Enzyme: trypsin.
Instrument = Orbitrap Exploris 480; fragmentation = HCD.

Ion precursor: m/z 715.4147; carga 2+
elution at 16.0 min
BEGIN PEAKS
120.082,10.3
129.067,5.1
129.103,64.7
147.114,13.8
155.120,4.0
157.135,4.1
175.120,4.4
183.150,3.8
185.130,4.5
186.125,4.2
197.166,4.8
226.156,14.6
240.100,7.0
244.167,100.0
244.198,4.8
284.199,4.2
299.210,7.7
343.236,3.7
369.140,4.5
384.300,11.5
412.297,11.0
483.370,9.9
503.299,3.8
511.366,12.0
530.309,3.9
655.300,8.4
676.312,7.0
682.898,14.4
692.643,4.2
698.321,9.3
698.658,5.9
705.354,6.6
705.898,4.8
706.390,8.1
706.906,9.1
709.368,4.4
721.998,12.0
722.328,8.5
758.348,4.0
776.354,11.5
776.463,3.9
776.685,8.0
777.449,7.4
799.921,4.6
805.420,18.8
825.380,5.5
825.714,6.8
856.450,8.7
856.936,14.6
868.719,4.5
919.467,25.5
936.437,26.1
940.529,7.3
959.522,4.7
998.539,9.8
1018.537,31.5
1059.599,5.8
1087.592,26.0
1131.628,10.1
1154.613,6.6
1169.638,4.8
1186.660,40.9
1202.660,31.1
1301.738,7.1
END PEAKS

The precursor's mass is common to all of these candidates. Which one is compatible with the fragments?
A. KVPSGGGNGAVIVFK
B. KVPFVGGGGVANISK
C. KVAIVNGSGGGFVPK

Choice C (KVAIVNGSGGGFVPK). b and y ions matched in the spectrum: 3 for A, 3 for B and 15 for C.

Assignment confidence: 0.99
Peaks accounted for:
120.082: Imm-F
129.103: y1-H2O
147.114: y1
157.135: int(AI-CO)
185.130: int(AI)
226.156: y2-H2O
244.167: y2
284.199: int(VAI)
299.210: b3
343.236: y3
384.300: a4
412.297: b4
483.370: a5
511.366: b5
530.309: y5-NH3
706.906: prec-NH3++
805.420: y9
919.467: y10
940.529: b11
1018.537: y11
1059.599: a12
1087.592: b12
1131.628: y12
1169.638: b13-NH3
1186.660: b13
1202.660: y13
1301.738: y14